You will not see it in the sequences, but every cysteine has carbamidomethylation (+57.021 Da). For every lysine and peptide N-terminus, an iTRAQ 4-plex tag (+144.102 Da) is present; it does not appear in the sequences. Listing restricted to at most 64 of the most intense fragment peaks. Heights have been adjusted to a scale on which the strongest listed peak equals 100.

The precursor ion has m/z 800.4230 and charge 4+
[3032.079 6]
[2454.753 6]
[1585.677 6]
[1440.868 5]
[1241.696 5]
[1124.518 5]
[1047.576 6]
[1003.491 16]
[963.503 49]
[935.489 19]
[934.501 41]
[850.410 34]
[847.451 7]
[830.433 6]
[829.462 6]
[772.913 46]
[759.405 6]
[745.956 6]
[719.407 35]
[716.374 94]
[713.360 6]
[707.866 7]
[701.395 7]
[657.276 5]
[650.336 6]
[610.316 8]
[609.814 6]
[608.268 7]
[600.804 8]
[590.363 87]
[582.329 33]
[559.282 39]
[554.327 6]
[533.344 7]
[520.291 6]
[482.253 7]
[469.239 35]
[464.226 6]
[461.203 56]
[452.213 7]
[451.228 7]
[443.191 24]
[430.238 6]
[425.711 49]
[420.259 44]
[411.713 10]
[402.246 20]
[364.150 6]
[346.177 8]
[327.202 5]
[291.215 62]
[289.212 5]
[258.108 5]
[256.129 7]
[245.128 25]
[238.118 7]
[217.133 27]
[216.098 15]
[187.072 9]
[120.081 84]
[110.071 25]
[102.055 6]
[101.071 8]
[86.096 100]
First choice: DGIEPGHIPGTVNIPFTDFLSQEGLEK
Assignment confidence: confident
Formula: C139[13C]6H224N34[15N]2O45
Calculated mass: 3197.6488 Da
Mass error: +4.4 ppm
Explained intensity: 86%
Measured neutral mass: 3197.663 Da
Peak assignments: 86.096 Imm-L/I, 101.071 Imm-Q, 102.055 Imm-E, 110.071 Imm-H, 120.081 Imm-F, 187.072 internal-EG, 216.098 internal-SQ, 217.133 internal-PF-CO, 238.118 internal-PGT-H2O, 245.128 internal-PF, 256.129 internal-PGT, 258.108 internal-QE, 291.215 y1, 327.202 internal-VNI, 346.177 internal-PFT, 364.150 internal-FTD, 402.246 a3, 420.259 y2, 425.711 b7++, 430.238 b3, 461.203 internal-PFTD, 469.239 internal-PGTVN, 482.253 b8++, 533.344 y3, 559.282 b4, 590.363 y4, 600.804 b11-H2O++, 608.268 internal-PFTDF, 609.814 b11++, 610.316 b11++ isotope, 650.336 b12-H2O++, 701.395 y5-H2O, 707.866 b13-NH3++, 713.360 b6, 716.374 b13++, 719.407 y5, 772.913 b14++, 829.462 y6-H2O, 830.433 y6-NH3, 847.451 y6, 850.410 b7, 934.501 y7, 963.503 b8, 1047.576 y8

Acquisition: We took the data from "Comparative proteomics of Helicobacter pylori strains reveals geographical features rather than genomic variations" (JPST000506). Conditions of this sample: organism: Helicobacter pylori. The protein sample was treated with trypsin for digestion.